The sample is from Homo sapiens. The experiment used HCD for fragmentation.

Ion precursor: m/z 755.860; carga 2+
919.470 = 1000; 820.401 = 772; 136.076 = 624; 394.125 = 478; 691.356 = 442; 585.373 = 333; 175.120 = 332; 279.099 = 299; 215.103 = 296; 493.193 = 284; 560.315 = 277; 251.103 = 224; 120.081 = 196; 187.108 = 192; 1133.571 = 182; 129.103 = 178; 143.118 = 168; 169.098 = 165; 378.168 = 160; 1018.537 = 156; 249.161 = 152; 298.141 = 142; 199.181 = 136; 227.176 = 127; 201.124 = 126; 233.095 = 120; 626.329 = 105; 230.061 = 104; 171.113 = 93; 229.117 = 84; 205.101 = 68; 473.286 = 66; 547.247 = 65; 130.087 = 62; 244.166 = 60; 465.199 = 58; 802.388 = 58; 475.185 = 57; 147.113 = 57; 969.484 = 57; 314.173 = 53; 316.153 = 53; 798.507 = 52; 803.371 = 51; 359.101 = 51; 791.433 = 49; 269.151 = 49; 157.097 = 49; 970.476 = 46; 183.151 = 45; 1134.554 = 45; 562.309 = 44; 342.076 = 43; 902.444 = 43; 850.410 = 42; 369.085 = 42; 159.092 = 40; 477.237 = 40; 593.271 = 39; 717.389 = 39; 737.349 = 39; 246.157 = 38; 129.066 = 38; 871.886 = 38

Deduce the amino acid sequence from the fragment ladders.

Charge 2+ and m/z 755.860 put the neutral mass of the precursor at 1509.705 Da.

y ladder, starting at 19.018 for water plus a proton, read from the C-terminus:
y1 175.120: +156.102 = R
y2 246.157: +71.037 = A
y4 473.286: +227.129 = possibly A + R, or L/I + N, or Q + V
y5 560.315: +87.029 = S
y6 691.356: +131.041 = M
y7 820.401: +129.045 = E
y8 919.470: +99.069 = V
y9 1018.537: +99.067 = V
y10 1133.571: +115.034 = D
The whole peptide (MH+) lies 377.14 above the last y ion, matching a gap that this step does not resolve

b series (read from the N-terminus; start 1.007, a proton):
b2 215.103: +214.096 = possibly D + V
b3 378.168: +163.065 = Y
b4 493.193: +115.025 = D

That gives [gap 214.096]YDVVEMS[gap 227.129]AR; these steps do not settle the rest.

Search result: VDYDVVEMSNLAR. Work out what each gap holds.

214.096 Da is VD, whose residues add up to 214.095.
227.129 Da is NL, whose residues add up to 227.127.
The peptide's calculated mass is 1509.713 Da.

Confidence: strong
Peak labels:
y1: 175.120
y2: 246.157
y4: 473.286
y5: 560.315
y6: 691.356
y7: 820.401
y8: 919.470
y9: 1018.537
y10: 1133.571
b2: 215.103
b3: 378.168
b4: 493.193
y7-18: 802.388
y7-17: 803.371
y8-17: 902.444
b4-18: 475.185
a2: 187.108
a4: 465.199
internal-VE-28: 201.124
internal-VE: 229.117
internal-DY-28: 251.103
internal-DY: 279.099
internal-DVV: 314.173
internal-DYD: 394.125
internal-YDVV: 477.237
Imm-Y: 136.076